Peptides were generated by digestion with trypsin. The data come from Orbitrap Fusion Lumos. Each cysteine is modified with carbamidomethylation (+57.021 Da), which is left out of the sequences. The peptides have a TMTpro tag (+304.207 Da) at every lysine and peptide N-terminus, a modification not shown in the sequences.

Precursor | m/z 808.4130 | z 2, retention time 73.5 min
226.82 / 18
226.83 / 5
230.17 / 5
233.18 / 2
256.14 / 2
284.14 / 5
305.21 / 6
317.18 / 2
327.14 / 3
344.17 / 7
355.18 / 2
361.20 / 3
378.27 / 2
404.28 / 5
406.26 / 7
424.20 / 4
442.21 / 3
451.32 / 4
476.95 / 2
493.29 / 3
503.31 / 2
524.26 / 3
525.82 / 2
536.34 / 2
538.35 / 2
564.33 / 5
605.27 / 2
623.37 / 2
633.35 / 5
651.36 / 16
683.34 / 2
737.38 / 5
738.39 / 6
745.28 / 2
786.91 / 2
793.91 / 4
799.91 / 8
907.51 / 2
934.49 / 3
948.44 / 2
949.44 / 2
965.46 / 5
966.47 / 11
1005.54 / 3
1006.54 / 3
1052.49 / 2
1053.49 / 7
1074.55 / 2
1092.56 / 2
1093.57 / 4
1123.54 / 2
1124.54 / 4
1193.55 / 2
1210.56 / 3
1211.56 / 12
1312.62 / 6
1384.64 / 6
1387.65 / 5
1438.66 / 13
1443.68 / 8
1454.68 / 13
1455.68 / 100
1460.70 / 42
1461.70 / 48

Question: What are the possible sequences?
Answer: TSASPWASYWR (very strong, 99%)

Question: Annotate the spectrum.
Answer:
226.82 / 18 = n/a
226.83 / 5 = n/a
230.17 / 5 = n/a
233.18 / 2 = n/a
256.14 / 2 = n/a
284.14 / 5 = n/a
305.21 / 6 = intact tag
317.18 / 2 = n/a
327.14 / 3 = n/a
344.17 / 7 = y2-17
355.18 / 2 = n/a
361.20 / 3 = y2
378.27 / 2 = a1
404.28 / 5 = n/a
406.26 / 7 = b1
424.20 / 4 = n/a
442.21 / 3 = n/a
451.32 / 4 = n/a
476.95 / 2 = n/a
493.29 / 3 = b2
503.31 / 2 = n/a
524.26 / 3 = y3
525.82 / 2 = n/a
536.34 / 2 = a3
538.35 / 2 = n/a
564.33 / 5 = b3
605.27 / 2 = n/a
623.37 / 2 = a4
633.35 / 5 = b4-18
651.36 / 16 = b4
683.34 / 2 = n/a
737.38 / 5 = n/a
738.39 / 6 = n/a
745.28 / 2 = n/a
786.91 / 2 = n/a
793.91 / 4 = n/a
799.91 / 8 = n/a
907.51 / 2 = n/a
934.49 / 3 = b6
948.44 / 2 = y7-17
949.44 / 2 = n/a
965.46 / 5 = y7
966.47 / 11 = n/a
1005.54 / 3 = n/a
1006.54 / 3 = n/a
1052.49 / 2 = y8
1053.49 / 7 = n/a
1074.55 / 2 = b8-18
1092.56 / 2 = b8
1093.57 / 4 = n/a
1123.54 / 2 = y9
1124.54 / 4 = n/a
1193.55 / 2 = n/a
1210.56 / 3 = y10
1211.56 / 12 = n/a
1312.62 / 6 = n/a
1384.64 / 6 = n/a
1387.65 / 5 = n/a
1438.66 / 13 = n/a
1443.68 / 8 = n/a
1454.68 / 13 = n/a
1455.68 / 100 = n/a
1460.70 / 42 = n/a
1461.70 / 48 = n/a